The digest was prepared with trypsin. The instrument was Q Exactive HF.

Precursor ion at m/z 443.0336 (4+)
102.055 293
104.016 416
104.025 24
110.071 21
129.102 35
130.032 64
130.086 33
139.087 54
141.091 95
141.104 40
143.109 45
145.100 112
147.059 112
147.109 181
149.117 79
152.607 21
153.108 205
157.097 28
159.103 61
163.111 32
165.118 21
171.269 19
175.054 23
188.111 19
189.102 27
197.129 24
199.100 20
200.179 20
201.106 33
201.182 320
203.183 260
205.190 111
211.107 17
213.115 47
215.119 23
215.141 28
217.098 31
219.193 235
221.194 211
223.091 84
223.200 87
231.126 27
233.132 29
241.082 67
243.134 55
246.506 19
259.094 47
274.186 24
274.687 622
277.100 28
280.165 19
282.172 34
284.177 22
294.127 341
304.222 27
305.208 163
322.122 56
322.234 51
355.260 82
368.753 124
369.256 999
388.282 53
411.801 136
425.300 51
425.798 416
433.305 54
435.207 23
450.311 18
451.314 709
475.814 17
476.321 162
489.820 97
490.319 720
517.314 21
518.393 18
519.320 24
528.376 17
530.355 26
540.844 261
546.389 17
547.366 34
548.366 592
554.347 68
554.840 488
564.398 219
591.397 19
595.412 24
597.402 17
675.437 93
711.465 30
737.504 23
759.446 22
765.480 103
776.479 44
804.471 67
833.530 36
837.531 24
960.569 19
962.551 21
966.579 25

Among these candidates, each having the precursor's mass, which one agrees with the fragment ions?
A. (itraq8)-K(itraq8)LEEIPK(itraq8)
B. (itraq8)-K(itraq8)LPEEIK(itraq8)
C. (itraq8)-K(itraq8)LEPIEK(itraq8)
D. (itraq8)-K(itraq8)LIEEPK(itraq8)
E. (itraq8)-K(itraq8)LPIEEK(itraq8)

(itraq8)-K(itraq8)LEEIPK(itraq8) (A).

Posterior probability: 0.95
Matched peaks: imm E = 102.055; y2++ = 274.687; cleaved tag = 305.208; b1++ = 369.256; b2++ = 425.798; y1-H2O+ = 433.305; y1+ = 451.314; b3++ = 490.319; y2-H2O+ = 530.355; y2+ = 548.366; b4++ = 554.840; b1+ = 737.504